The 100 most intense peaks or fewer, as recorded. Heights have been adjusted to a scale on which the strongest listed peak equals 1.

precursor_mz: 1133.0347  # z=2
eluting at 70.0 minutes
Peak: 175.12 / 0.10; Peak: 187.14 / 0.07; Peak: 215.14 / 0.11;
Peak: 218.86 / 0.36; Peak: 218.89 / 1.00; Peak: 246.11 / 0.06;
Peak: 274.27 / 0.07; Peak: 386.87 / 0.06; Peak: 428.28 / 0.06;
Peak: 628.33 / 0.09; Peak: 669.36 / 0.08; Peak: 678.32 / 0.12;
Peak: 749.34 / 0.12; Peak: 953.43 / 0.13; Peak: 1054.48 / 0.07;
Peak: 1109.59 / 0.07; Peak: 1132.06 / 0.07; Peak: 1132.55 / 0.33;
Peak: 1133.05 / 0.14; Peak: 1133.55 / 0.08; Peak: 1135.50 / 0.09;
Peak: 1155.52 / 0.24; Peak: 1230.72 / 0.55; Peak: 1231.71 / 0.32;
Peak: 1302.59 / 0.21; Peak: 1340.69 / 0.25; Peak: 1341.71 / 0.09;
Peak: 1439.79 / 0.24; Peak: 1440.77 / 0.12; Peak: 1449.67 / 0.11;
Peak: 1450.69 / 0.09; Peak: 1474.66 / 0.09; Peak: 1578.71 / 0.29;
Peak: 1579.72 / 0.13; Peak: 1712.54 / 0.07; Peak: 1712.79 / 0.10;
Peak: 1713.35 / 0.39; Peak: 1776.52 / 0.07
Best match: TLTNSGIEFFTTGFASQDNSK (probable)
Monoisotopic mass: 2264.0597 Da | Precursor error: -2.1 ppm | Share of listed intensity explained: 27% | Cleavages seen: 9 of 20 | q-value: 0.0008 | Neutral mass: 2264.055 Da
Ion assignments: 187.14 -> a2 | 215.14 -> b2 | 669.36 -> b7-H2O | 678.32 -> y6 | 749.34 -> y7 | 953.43 -> y9 | 1054.48 -> y10 | 1155.52 -> y11 | 1302.59 -> y12 | 1449.67 -> y13 | 1450.69 -> y13 M+1 | 1578.71 -> y14 | 1579.72 -> y14 M+1

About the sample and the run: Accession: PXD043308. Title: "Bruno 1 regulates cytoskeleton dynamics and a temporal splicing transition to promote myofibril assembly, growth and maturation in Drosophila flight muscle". Taxon: Drosophila melanogaster. Peptides were generated by digestion with trypsin. The instrument was Q Exactive HF, and the fragmentation method was HCD.